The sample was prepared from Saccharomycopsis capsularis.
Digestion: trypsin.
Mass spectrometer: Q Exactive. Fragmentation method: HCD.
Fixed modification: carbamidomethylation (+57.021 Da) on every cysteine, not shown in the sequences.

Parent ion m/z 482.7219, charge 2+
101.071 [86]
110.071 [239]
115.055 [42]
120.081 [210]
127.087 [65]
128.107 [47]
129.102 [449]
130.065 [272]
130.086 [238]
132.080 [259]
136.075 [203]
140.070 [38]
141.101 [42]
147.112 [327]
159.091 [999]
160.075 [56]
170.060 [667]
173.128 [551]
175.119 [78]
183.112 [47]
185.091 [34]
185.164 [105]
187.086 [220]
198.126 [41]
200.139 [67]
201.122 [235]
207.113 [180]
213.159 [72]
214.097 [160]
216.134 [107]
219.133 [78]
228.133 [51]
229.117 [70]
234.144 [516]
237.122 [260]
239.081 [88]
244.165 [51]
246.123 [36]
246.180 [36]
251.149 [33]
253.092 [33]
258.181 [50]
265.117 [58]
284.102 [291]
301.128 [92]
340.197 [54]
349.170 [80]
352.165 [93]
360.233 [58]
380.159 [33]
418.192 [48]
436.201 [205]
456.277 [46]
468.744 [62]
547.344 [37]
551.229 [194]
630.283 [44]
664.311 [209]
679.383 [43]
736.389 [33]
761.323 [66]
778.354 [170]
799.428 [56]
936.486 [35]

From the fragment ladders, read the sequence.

The neutral mass is 963.429 Da for the 2+ precursor at m/z 482.7219.

y ladder, starting at 19.018 for water plus a proton, read from the C-terminus:
y1 147.112: +128.094 = K
y2 234.144: +87.032 = S
y3 349.170: +115.026 = D
y4 436.201: +87.031 = S
y5 551.229: +115.028 = D
y6 664.311: +113.082 = L/I
y7 778.354: +114.043 = N
Intact peptide (MH+) less the final y ion: 186.08 = W

We match the spectrum to WNLDSDSK, calculated mass 963.430 Da. Caveat: nothing in these steps tells L from I.

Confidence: 99%
Fragment ions:
147.11,y1
234.14,y2
349.17,y3
436.20,y4
551.23,y5
664.31,y6
778.35,y7
301.13,b2
129.10,y1-H2O
130.09,y1-NH3
216.13,y2-H2O
418.19,y4-H2O
761.32,y7-NH3
284.10,b2-NH3
159.09,imm(W)